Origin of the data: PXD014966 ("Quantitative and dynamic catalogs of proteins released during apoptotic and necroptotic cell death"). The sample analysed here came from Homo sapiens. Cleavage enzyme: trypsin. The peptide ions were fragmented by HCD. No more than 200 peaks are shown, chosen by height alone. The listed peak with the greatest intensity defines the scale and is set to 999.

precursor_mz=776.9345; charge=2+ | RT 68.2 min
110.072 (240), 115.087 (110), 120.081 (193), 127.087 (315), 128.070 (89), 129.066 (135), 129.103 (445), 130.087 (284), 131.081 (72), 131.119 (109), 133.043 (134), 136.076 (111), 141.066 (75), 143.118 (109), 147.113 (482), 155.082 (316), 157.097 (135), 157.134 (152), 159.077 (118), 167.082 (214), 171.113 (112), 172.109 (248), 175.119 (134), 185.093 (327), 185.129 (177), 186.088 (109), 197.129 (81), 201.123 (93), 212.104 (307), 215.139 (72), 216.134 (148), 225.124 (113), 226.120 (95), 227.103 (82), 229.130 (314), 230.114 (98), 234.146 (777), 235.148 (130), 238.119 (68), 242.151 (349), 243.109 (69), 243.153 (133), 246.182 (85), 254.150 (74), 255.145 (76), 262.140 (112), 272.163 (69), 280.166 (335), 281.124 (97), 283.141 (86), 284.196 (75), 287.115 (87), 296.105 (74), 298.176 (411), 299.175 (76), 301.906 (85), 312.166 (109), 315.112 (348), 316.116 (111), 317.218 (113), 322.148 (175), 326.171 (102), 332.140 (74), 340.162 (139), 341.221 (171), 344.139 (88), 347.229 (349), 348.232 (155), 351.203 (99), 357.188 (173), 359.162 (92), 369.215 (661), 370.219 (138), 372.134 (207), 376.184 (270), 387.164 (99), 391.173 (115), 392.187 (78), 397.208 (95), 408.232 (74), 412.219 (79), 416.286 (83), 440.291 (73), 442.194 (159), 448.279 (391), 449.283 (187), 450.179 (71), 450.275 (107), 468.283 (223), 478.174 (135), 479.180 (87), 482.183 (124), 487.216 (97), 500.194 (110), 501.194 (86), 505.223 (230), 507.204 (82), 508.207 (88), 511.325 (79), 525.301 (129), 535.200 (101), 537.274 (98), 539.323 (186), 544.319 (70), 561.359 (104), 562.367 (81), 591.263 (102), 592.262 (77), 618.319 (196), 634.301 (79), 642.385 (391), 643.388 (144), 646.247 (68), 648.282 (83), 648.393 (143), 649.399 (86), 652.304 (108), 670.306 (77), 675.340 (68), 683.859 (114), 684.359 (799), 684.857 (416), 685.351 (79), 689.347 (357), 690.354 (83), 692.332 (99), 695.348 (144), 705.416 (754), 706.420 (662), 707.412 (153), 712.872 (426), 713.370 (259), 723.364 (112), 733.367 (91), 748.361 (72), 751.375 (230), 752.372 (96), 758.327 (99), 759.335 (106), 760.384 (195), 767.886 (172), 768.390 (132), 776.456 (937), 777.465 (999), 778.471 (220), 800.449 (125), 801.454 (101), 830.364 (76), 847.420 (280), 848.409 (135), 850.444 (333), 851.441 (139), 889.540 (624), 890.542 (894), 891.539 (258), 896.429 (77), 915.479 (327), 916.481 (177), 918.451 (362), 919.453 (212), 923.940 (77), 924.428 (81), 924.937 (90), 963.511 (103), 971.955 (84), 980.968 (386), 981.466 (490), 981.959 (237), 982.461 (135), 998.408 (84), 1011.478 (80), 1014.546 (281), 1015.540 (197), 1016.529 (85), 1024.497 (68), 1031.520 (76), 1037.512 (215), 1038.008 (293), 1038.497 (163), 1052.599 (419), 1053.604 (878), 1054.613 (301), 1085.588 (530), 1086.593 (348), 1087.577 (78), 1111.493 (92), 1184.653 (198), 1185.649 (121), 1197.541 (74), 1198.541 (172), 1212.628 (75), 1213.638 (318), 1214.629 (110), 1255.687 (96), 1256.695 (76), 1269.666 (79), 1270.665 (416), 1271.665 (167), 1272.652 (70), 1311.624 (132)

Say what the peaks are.
129.103 is y1-H2O; 130.087 is y1-NH3; 147.113 is y1; 157.097 is a2; 167.082 is b2-H2O; 185.093 is b2; 242.151 is int(AVA); 243.153 is int(AVA)+i; 246.182 is y2; 254.150 is int(SLA-H2O); 272.163 is int(SLA); 280.166 is b3-H2O; 284.196 is int(LAV); 298.176 is b3; 317.218 is y3; 326.171 is int(PEV); 341.221 is a4; 351.203 is b4-H2O; 369.215 is b4; 370.219 is b4+i; 397.208 is int(APEV); 416.286 is y4; 440.291 is a5; 450.275 is b5-H2O; 468.283 is b5; 511.325 is a6; 539.323 is b6; 642.385 is y6; 643.388 is y6+i; 800.449 is y8; 801.454 is y8+i; 915.479 is y9; 916.481 is y9+i; 1014.546 is y10; 1085.588 is y11; 1086.593 is y11+i; 1184.653 is y12; 1185.649 is y12+i; 1255.687 is y13; 1256.695 is y13+i

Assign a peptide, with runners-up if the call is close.
PSLAVAVDSAPEVAVK, 99%

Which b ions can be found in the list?
b2, b3, b4, b5 and b6.

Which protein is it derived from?
Pre-mRNA-processing factor 17 (CDC40, O60508), residues 48 to 63.

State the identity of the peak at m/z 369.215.
m/z 369.215 = b4; the first 4 residues (PSLA), charge 1+.

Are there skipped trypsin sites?
Count: 0.